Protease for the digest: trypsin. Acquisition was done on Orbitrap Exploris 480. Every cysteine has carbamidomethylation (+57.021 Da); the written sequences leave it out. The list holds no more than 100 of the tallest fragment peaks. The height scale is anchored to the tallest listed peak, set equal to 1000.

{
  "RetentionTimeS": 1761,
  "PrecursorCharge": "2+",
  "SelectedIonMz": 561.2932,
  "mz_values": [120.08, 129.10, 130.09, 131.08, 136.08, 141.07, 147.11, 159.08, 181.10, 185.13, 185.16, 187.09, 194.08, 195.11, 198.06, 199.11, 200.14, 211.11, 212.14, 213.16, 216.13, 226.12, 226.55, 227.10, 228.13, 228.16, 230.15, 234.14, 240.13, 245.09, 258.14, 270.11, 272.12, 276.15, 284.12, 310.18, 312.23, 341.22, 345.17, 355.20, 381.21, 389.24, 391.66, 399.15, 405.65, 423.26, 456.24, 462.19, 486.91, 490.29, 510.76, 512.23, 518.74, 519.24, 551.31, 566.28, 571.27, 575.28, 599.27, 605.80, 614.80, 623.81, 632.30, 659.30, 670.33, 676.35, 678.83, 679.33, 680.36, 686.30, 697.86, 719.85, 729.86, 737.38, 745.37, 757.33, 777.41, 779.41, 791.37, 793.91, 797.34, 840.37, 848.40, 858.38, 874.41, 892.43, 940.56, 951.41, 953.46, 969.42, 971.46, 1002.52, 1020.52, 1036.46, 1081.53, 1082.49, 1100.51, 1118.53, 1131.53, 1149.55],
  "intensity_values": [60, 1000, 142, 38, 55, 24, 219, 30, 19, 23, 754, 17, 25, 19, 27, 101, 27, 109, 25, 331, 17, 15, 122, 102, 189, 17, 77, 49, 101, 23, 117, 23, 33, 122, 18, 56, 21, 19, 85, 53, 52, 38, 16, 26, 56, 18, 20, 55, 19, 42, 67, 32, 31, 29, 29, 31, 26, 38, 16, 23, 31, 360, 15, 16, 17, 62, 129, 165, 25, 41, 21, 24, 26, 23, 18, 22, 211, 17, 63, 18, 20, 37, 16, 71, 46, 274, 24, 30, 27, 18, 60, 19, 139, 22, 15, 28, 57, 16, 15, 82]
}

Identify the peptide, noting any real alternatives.
TKDPEGIFSK (very strong, 99%)

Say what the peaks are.
147.11: y1; 234.14: y2; 381.21: y3; 551.31: y5; 680.36: y6; 777.41: y7; 892.43: y8; 1020.52: y9; 510.76: y9(2+); 230.15: b2; 345.17: b3; 571.27: b5; 129.10: y1-H2O; 130.09: y1-NH3; 216.13: y2-H2O; 874.41: y8-H2O; 1002.52: y9-H2O; 212.14: b2-H2O; 284.12: int(PEG); 399.15: int(DPEG); 120.08: imm. F

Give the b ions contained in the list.
b2, b3 and b5.

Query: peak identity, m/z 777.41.
The signal at m/z 777.41 is annotated y7: the last 7 residues (PEGIFSK), charge 1+.